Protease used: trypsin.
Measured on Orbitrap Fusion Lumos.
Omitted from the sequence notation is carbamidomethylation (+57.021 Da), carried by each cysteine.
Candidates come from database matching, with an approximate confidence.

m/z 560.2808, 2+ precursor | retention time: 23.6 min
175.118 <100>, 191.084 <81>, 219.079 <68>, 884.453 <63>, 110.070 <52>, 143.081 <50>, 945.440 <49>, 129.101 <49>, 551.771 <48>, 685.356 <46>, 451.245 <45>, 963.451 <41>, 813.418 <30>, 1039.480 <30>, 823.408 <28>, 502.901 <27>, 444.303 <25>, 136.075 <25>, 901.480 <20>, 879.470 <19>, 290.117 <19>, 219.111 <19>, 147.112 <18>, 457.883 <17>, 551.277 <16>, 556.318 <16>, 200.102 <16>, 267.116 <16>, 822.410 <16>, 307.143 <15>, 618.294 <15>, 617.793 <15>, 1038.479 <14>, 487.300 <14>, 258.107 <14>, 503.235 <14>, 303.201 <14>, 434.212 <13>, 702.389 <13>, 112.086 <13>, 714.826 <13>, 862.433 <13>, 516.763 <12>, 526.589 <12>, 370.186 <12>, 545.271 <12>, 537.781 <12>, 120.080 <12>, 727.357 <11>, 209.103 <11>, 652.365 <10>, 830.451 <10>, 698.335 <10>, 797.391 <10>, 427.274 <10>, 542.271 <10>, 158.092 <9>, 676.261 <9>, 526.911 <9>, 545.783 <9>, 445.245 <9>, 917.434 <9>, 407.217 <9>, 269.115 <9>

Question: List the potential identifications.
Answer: SMAQEEIRR - 99%

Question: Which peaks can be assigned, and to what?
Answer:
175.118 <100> [y1], 191.084 <81> [a2], 219.079 <68> [b2], 884.453 <63> [y7-NH3], 110.070 <52> [unknown], 143.081 <50> [unknown], 945.440 <49> [b8], 129.101 <49> [unknown], 551.771 <48> [precursor-NH3 2+], 685.356 <46> [y5-NH3], 451.245 <45> [y7 2+], 963.451 <41> [unknown], 813.418 <30> [y6-NH3], 1039.480 <30> [unknown], 823.408 <28> [unknown], 502.901 <27> [unknown], 444.303 <25> [y3], 136.075 <25> [unknown], 901.480 <20> [y7], 879.470 <19> [unknown], 290.117 <19> [b3], 219.111 <19> [unknown], 147.112 <18> [unknown], 457.883 <17> [unknown], 551.277 <16> [precursor-H2O 2+], 556.318 <16> [y4-NH3], 200.102 <16> [int. AQ], 267.116 <16> [unknown], 822.410 <16> [unknown], 307.143 <15> [unknown], 618.294 <15> [unknown], 617.793 <15> [unknown], 1038.479 <14> [unknown], 487.300 <14> [unknown], 258.107 <14> [int. QE], 503.235 <14> [unknown], 303.201 <14> [unknown], 434.212 <13> [unknown], 702.389 <13> [y5], 112.086 <13> [imm. R-NH3], 714.826 <13> [unknown], 862.433 <13> [unknown], 516.763 <12> [y8 2+], 526.589 <12> [unknown], 370.186 <12> [unknown], 545.271 <12> [unknown], 537.781 <12> [unknown], 120.080 <12> [unknown], 727.357 <11> [unknown], 209.103 <11> [unknown], 652.365 <10> [unknown], 830.451 <10> [y6], 698.335 <10> [unknown], 797.391 <10> [unknown], 427.274 <10> [y3-NH3], 542.271 <10> [unknown], 158.092 <9> [y1-NH3], 676.261 <9> [b6], 526.911 <9> [unknown], 545.783 <9> [unknown], 445.245 <9> [unknown], 917.434 <9> [unknown], 407.217 <9> [y6-NH3 2+], 269.115 <9> [unknown]

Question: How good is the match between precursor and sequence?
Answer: theoretical_mz=560.2824; error=-2.9 ppm.

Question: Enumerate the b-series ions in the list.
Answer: b2, b3, b6 and b8.

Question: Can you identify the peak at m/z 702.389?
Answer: mz=702.389; ion=y5; description=the last 5 residues (EEIRR), charge 1+

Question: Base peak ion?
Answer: The ion at m/z 175.118 is y1, corresponding to the last residue (R), charge 1+.